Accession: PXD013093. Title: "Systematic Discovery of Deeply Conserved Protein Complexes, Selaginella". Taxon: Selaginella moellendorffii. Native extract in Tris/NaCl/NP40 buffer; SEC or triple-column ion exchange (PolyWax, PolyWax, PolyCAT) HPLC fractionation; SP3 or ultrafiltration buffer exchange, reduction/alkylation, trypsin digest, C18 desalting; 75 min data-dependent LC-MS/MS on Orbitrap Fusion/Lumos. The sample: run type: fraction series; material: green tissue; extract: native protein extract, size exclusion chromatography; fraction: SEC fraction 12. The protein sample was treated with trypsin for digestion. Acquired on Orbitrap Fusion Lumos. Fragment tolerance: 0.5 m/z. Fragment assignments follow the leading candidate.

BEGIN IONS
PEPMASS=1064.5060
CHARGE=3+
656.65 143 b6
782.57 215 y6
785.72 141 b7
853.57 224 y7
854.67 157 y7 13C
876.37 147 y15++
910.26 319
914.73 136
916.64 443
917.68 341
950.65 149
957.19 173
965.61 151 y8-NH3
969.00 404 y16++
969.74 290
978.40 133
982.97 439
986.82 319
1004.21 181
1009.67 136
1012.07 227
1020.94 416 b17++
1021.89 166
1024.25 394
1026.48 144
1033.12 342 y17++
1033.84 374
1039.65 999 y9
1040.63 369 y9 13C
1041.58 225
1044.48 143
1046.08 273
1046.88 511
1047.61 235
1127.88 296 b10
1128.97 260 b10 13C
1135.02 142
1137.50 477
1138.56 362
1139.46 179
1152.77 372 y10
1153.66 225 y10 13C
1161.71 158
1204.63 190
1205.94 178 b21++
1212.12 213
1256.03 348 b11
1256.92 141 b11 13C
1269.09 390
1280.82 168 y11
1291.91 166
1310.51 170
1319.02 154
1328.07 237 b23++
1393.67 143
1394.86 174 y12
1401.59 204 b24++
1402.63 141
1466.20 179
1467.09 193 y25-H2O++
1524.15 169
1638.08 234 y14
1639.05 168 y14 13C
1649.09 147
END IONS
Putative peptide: KIEDAVEQTIQWLDQNQLGEADEFEDK
Confidence: confident, 99%
Molecular formula: C138H211N35O52 | Monoisotopic mass: 3190.4942 Da | Error: +0.6 ppm | Explained intensity: 43% | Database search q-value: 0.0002